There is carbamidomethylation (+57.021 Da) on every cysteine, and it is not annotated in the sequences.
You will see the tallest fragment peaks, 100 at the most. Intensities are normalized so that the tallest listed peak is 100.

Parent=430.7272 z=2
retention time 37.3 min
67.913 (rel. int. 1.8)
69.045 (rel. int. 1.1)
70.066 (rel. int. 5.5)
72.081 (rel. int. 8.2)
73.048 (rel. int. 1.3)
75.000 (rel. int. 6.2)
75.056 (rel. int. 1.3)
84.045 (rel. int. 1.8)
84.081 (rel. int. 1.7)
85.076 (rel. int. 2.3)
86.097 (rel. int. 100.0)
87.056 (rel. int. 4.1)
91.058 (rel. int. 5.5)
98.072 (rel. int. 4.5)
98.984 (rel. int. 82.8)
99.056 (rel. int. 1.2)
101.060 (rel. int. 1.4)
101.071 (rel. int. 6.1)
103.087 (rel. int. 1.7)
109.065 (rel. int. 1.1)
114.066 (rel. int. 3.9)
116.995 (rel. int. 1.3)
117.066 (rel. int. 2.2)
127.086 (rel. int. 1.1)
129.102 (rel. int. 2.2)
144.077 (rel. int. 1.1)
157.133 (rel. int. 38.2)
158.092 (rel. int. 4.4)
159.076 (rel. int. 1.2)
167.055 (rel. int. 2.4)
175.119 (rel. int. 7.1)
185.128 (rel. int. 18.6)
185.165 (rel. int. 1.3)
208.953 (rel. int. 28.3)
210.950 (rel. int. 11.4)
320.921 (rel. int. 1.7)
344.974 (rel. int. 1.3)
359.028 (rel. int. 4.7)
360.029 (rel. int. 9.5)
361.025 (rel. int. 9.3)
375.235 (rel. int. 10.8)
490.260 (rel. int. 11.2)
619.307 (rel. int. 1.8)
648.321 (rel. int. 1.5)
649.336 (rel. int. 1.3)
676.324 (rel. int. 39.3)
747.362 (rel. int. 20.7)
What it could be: {"LAGEDSLR": "confident"}
Molecular formula: C35H61N11O14; Calculated monoisotopic mass: 859.4399 Da; Mass error: -0.1 ppm; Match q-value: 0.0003; Protein: NADH:ubiquinone oxidoreductase intermediate-associated protein 30 domain-containing protein (CHLRE_05g244800v5, A0A2K3DSB1); Position in protein: 501-508; Protein's organism: Chlamydomonas reinhardtii
Labelled peaks:
  175.119 y1
  375.235 y3
  490.260 y4
  619.307 y5
  676.324 y6
  747.362 y7
  185.128 b2
  158.092 y1-17
  157.133 a2
  84.045 Imm-E-18
  86.097 Imm-L/I

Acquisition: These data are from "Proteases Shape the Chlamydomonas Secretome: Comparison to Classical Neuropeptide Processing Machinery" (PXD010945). Origin (species): Chlamydomonas reinhardtii. The sample: material: soluble secretome of mating gametes; extract: SDS-PAGE gel slice, tryptic digest. Protein digestion was performed with trypsin. Instrument of acquisition: Orbitrap Fusion.